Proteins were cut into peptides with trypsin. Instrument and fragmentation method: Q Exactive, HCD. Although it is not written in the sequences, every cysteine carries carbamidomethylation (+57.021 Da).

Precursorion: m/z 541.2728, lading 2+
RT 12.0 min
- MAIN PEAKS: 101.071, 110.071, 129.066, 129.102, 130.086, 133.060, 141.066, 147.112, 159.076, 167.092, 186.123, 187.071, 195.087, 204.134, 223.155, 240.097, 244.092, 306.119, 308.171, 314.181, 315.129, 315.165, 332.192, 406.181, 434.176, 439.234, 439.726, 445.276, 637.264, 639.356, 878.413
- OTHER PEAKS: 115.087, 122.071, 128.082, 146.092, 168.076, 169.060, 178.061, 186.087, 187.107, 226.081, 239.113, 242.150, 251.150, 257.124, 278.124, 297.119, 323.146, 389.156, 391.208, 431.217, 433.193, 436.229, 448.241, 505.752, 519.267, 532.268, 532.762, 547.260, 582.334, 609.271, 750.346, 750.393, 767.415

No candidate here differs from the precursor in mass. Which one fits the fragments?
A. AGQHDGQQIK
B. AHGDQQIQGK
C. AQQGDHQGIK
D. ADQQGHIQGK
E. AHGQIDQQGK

D fits best.

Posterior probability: 0.99
Assignments: 147.112 -> y1; 204.134 -> y2; 332.192 -> y3; 445.276 -> y4; 582.334 -> y5; 639.356 -> y6; 767.415 -> y7; 448.241 -> y8 2+; 505.752 -> y9 2+; 187.071 -> b2; 315.129 -> b3; 637.264 -> b6; 750.346 -> b7; 878.413 -> b8; 129.102 -> y1-H2O; 130.086 -> y1-NH3; 186.123 -> y2-H2O; 187.107 -> y2-NH3; 314.181 -> y3-H2O; 315.165 -> y3-NH3; 750.393 -> y7-NH3; 439.726 -> y8-NH3 2+; 169.060 -> b2-H2O; 297.119 -> b3-H2O; 159.076 -> a2; 609.271 -> a6; 532.268 -> precursor-H2O 2+; 532.762 -> precursor-NH3 2+; 167.092 -> int(GH-CO); 186.087 -> int(QG); 195.087 -> int(GH); 223.155 -> int(HI-CO); 242.150 -> int(IQ); 244.092 -> int(DQ); 251.150 -> int(HI); 257.124 -> int(QQ); 308.171 -> int(GHI); 323.146 -> int(QGH); 436.229 -> int(QGHI); 101.071 -> imm(Q); 110.071 -> imm(H)